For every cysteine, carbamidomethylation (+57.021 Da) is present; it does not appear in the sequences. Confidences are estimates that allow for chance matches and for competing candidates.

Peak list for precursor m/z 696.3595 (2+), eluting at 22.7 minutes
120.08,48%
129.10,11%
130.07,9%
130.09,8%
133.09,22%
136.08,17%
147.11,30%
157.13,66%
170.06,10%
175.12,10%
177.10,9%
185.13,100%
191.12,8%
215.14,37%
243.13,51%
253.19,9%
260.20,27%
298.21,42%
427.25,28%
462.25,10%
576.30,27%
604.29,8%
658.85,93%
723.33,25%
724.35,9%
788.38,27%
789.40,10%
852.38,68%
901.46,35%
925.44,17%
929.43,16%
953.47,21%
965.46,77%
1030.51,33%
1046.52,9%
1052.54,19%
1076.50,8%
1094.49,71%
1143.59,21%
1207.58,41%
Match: ALLELEM[+15.9949]NSDLK
Chance of being right: 99%
Also possible: none in contention
Modifications: oxidation on M7
Formula: C59H102N14O22S
Error: +2.2 ppm
Intensity explained: 66%
Source protein: Small ribosomal subunit protein eS7 (RPS7, P62081)
Residues: 26-37
Taxon: Homo sapiens
Residues the ladder does not order: A1-L2, S9-D10
Annotated peaks:
120.08,48% ?
129.10,11% y1-H2O
130.07,9% ?
130.09,8% y1-NH3
133.09,22% ?
136.08,17% ?
147.11,30% y1
157.13,66% a2
170.06,10% ?
175.12,10% ?
177.10,9% ?
185.13,100% b2
191.12,8% ?
215.14,37% LE-CO internal
243.13,51% LE internal
253.19,9% ?
260.20,27% y2
298.21,42% b3
427.25,28% b4
462.25,10% y4
576.30,27% y5
604.29,8% y10^2+
658.85,93% ?
723.33,25% y6
724.35,9% ?
788.38,27% ?
789.40,10% ?
852.38,68% y7
901.46,35% y8-CH4SO
925.44,17% ?
929.43,16% ?
953.47,21% ?
965.46,77% y8
1030.51,33% ?
1046.52,9% ?
1052.54,19% ?
1076.50,8% ?
1094.49,71% y9
1143.59,21% y10-CH4SO
1207.58,41% y10

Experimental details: The biological material was derived from Homo sapiens. Which fragmentation method? HCD.